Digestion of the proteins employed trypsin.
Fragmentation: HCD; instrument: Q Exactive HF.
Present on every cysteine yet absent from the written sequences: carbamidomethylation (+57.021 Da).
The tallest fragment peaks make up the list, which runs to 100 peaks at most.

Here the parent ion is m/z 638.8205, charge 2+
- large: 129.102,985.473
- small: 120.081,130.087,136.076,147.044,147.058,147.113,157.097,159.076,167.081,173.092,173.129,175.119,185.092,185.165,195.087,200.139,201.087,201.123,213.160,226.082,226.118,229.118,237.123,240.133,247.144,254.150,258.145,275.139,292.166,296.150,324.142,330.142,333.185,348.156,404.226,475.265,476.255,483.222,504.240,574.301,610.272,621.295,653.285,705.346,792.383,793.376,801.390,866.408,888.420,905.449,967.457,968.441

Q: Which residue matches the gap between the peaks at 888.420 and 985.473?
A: The distance between the peaks is 97.053, which fits the residue mass of proline (P), 97.053.

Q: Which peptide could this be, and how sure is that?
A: YKPSYYAAASR
Estimated probability: 0.99

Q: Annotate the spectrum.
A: y9 985.47, imm(Y) 136.08, y8 888.42, y1 175.12, y7 801.39, b2 292.17, y5 475.27, b2-NH3 275.14, internal-PSY 348.16, y9-H2O 967.46, y4 404.23, b4 476.26, y9-NH3 968.44, y3 333.19

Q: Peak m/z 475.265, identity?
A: Identity of m/z 475.265: y5 - the last 5 residues (AAASR), charge 1+.

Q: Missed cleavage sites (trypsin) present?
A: Missed sites: 0.

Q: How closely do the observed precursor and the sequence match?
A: The error is +1.3 ppm relative to the theoretical m/z of 638.8197.

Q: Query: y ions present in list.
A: y1, y3, y4, y5, y7, y8 and y9.